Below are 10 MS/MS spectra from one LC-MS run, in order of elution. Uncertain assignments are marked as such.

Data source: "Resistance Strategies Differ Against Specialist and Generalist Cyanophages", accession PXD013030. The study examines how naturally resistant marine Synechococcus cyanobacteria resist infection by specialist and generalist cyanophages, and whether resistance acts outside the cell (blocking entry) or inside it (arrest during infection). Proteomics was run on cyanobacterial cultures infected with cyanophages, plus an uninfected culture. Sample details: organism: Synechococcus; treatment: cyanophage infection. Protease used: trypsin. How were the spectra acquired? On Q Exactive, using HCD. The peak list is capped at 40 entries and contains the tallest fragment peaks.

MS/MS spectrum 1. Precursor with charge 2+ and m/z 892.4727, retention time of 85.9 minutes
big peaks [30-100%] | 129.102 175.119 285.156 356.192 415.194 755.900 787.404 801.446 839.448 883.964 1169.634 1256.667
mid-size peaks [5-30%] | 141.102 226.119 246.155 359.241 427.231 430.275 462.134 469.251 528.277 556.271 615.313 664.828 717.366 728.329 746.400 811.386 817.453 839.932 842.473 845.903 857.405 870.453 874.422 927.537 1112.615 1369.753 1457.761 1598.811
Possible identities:
1. [Carbamidomethyl]-KGGDLSGGQQQQLAIAR | 0.45
2. KGGD[Carbamidomethyl]LSGGQQQQLAIAR | 0.20
3. K[Carbamidomethyl]GGDLSGGQQQQLAIAR | 0.10
The doubt is over which residue is modified.
Observed mass: 1782.931 Da
Fragment assignments, assuming the first:
175.119	y1
246.155	y2
359.241	y3
430.275	y4
927.537	y8
1112.615	y10
1169.634	y11
1256.667	y12
1369.753	y13
1598.811	y16
415.194	b4
528.277	b5
615.313	b6
857.405	b9
226.119	b2-NH3
883.964	p-NH3++

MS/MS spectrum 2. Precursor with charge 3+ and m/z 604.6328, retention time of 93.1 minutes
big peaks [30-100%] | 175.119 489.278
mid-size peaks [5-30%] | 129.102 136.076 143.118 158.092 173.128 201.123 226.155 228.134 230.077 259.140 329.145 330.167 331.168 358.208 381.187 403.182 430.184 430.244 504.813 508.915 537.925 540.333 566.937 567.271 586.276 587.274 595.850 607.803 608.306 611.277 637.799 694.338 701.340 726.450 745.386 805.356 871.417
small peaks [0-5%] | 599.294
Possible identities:
1. LSSHLQNNIH[Carbamidomethyl]DFSSR | 0.40
Observed mass: 1810.877 Da
Fragment assignments:
175.119	y1
611.277	y5
805.356	y6
403.182	y6++
637.799	y10++
694.338	y11++
508.915	y12+++
537.925	y13+++
566.937	y14+++
201.123	b2
158.092	y1-NH3
331.168	y3-H2O
173.128	a2
567.271	y14+++ isotope

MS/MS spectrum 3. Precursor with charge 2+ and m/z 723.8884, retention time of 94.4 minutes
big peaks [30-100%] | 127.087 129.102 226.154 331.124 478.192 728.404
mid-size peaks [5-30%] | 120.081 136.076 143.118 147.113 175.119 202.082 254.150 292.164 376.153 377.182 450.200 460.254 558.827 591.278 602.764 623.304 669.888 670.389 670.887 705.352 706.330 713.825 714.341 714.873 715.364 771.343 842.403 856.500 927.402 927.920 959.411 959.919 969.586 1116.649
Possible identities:
1. [Carbamidomethyl]-SGEFLKPSVAAGAR | 0.35
Observed mass: 1445.762 Da
Fragment assignments:
175.119	y1
728.404	y8
856.500	y9
969.586	y10
1116.649	y11
558.827	y11++
202.082	b2
331.124	b3
478.192	b4
591.278	b5
450.200	a4
226.154	internal KP
120.081	imm. F

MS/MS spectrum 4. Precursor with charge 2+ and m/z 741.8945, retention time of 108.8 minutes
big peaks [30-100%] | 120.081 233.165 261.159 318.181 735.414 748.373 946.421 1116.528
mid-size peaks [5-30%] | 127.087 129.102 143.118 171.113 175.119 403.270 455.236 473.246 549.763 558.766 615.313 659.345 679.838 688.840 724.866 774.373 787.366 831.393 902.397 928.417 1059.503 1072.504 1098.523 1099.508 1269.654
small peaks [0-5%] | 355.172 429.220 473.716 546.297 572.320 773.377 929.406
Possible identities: no confident match
Observed mass: 1481.774 Da

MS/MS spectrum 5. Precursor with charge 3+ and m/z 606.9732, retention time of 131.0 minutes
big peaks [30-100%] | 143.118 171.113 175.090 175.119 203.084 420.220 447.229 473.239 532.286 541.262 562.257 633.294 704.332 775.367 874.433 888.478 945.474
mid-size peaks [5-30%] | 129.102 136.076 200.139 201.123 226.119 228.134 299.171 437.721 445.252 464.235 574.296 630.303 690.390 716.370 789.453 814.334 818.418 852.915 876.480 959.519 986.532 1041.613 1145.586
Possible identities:
1. [Carbamidomethyl]-M[Oxidation]KTPLTEAVAAADSQGR | 0.55
2. M[Oxidation]K[Carbamidomethyl]TPLTEAVAAADSQGR | 0.10
3. M[Oxidation]KTPLTE[Carbamidomethyl]AVAAADSQGR | 0.05
The doubt is over which residue is modified.
Observed mass: 1817.898 Da
Fragment assignments, assuming the first:
175.119	y1
447.229	y4
562.257	y5
633.294	y6
704.332	y7
775.367	y8
874.433	b7
437.721	b7++
945.474	b8
473.239	b8++
464.235	b8-H2O++
143.118	internal AV-CO
171.113	internal AV

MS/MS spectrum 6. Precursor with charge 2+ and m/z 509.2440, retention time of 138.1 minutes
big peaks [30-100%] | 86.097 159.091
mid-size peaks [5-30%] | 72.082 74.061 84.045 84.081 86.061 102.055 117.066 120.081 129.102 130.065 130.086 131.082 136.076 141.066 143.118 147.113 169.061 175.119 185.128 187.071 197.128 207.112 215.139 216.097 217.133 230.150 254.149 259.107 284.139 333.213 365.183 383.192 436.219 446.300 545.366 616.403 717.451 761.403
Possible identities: not identified
Observed mass: 1016.473 Da

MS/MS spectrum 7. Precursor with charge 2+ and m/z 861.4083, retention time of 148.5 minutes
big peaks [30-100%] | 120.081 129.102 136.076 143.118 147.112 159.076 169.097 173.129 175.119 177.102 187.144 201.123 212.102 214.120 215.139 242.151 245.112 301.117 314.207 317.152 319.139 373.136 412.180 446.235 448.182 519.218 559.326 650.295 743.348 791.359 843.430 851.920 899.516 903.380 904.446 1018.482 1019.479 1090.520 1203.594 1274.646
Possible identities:
1. [Carbamidomethyl]-FNEALADITNDANTR | 0.75
Observed mass: 1720.802 Da
Fragment assignments:
175.119	y1
791.359	y7
904.446	y8
1019.479	y9
1090.520	y10
1203.594	y11
1274.646	y12
319.139	b2
448.182	b3
519.218	b4
177.102	a1
120.081	imm. F

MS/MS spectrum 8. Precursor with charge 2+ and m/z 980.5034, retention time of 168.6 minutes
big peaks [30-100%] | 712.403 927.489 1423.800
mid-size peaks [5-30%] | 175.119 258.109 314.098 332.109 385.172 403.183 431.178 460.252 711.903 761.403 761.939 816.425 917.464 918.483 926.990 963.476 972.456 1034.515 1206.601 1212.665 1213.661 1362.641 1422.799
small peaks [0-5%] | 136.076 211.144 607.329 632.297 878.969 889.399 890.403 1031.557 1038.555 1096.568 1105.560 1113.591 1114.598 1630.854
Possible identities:
1. ADAAPLTLTAASGSLSLEDR via the M+1 peak | 0.90
Formula: C82H139N23O32
Bond coverage: 7 of 19
Observed mass: 1958.992 Da (M+1 peak)
Fragment assignments:
175.119	y1
963.476	y9
1034.515	y10
1105.560	y11
1206.601	y12
1630.854	y16
258.109	b3

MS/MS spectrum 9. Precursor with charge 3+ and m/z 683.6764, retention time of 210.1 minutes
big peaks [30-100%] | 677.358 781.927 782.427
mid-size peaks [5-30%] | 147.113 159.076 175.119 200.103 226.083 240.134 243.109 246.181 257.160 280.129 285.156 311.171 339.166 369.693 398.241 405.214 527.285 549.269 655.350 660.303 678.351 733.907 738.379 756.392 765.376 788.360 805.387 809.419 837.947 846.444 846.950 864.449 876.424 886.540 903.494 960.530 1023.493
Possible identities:
1. [Carbamidomethyl]-NLLEQTAAQFAQQGMDVK | 0.70
Observed mass: 2048.007 Da
Fragment assignments:
147.113	y1
246.181	y2
549.269	y5
339.166	y6++
805.387	y7
876.424	y8
1023.493	y9
285.156	b2
398.241	b3
527.285	b4
655.350	b5
756.392	b6
660.303	y6-NH3
788.360	y7-NH3
738.379	b6-H2O
809.419	b7-H2O
257.160	a2

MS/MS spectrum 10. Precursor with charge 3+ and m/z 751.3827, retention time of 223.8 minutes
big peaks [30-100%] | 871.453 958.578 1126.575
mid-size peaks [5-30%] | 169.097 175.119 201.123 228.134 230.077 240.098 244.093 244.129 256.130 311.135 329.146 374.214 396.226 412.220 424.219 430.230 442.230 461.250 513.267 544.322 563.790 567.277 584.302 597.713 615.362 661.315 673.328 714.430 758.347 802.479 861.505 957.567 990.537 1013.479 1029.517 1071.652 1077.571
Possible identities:
1. [Carbamidomethyl]-GDVLAAWDQLPASPLEDLER | 0.60
2. GD[Carbamidomethyl]VLAAWDQLPASPLEDLER | 0.10
The doubt is over which residue is modified.
Observed mass: 2251.126 Da
Fragment assignments, assuming the first:
175.119	y1
661.315	y5
871.453	y7
1029.517	y9
563.790	y10++
230.077	b2
329.146	b3
442.230	b4
513.267	b5
584.302	b6
1013.479	b9
311.135	b3-H2O
424.219	b4-H2O
169.097	internal PA
244.093	internal DQ
256.130	internal PAS